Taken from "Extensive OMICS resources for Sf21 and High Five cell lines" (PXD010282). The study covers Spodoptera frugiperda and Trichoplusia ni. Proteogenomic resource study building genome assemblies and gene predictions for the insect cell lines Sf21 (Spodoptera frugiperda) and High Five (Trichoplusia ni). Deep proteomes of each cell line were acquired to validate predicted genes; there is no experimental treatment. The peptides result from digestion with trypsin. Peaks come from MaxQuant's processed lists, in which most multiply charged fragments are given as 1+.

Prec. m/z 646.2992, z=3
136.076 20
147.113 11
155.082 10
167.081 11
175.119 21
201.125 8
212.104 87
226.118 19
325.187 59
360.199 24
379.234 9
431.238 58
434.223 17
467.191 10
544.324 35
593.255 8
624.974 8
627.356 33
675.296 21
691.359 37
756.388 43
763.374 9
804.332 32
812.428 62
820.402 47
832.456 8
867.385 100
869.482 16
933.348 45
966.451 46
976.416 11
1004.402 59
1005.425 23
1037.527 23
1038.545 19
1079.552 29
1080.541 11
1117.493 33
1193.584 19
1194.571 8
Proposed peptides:
1. SRDMNAEEALEM(ox)LANAR [99%]
PTMs: oxidation on M12; Elemental formula: C76H129N25O30S2; Monoisotopic mass: 1935.8779 Da; Error: -1.1 ppm; Matched intensity: 38%; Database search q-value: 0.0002; Protein: Protein Gawky isoform X1 (LOC113492080, A0A7E5VA61); Residues: 758-774; Taxon: Trichoplusia ni; Measured neutral mass: 1935.876 Da
Peaks accounted for:
175.12,y1
360.20,y3
431.24,y4
467.19,b8^2+
544.32,y5
627.36,y6-CH4SO
675.30,b6
691.36,y6
804.33,b7
820.40,y7
869.48,y8-CH4SO
976.42,a9
1004.40,b9
1117.49,b10